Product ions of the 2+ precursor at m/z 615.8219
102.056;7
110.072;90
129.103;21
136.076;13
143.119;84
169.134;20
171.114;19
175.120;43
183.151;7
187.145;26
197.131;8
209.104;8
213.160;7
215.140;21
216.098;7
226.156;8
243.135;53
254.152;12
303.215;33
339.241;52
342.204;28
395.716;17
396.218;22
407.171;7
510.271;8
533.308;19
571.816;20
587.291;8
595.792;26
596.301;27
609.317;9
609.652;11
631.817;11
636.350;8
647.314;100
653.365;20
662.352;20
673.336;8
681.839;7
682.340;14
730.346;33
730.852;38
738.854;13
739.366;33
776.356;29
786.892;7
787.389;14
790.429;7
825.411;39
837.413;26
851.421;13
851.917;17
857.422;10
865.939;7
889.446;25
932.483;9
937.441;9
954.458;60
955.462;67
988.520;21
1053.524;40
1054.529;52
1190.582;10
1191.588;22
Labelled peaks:
mz,ion
102.056,imm(E)
175.120,y1
215.140,a2
243.135,b2
342.204,b3
647.314,y7
776.356,y8
889.446,y9
Assignment: IEVLEPGSSSGR (fairly high)
Modified residues: none
Formula: C51H87N15O20
Precursor error: +3.3 ppm
Matched intensity: 20%
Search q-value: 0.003
Observed mass: 1229.629 Da
Order not fixed by the main ion series: I1-E2, P6-G11

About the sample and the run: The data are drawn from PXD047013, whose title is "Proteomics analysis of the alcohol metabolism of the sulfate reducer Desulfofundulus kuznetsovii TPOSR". The biological source of the sample is Desulfofundulus sp. TPOSR. Experimental condition: strain: TPOSR (DSM 110707); genome: GCF_011393055.1; material: cells; treatment: lactate (20 mM) as electron donor; time: mid-exponential phase. Proteins were subjected to digestion with trypsin. Instrument used: Orbitrap Exploris 480. Fragmentation used: HCD.